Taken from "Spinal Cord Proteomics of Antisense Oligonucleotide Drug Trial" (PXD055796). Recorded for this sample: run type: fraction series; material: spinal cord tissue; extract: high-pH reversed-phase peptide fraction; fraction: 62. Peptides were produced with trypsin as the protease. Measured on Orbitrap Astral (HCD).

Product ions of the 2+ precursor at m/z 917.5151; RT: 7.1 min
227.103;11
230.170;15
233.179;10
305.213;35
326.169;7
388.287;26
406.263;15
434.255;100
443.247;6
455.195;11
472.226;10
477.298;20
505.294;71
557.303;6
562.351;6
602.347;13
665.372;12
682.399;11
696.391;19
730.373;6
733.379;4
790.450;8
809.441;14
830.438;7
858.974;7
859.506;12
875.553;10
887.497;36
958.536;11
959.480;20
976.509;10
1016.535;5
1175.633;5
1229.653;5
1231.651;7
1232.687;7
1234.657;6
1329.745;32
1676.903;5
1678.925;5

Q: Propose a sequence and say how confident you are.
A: [TMTpro]-EAPPMEK[TMTpro]PEVV
Match probability: 99%
Lower-ranked matches: n/a

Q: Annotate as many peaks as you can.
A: 443.25 = y4+ | 875.55 = y5+ | 1232.69 = y8+ | 1329.75 = y9+ | 665.37 = y9++ | 434.26 = b1+ | 505.29 = b2+ | 602.35 = b3+ | 830.44 = b5+ | 959.48 = b6+ | 696.39 = b7++ | 809.44 = b9++ | 858.97 = b10++ | 406.26 = a1+ | 477.30 = a2+ | 227.10 = int. PE | 326.17 = int. PEV | 455.20 = int. PPME | 562.35 = int. EK[TMTpro] | 887.50 = int. PPMEK[TMTpro] | 1016.54 = int. PMEK[TMTpro]PE | 305.21 = cleaved tag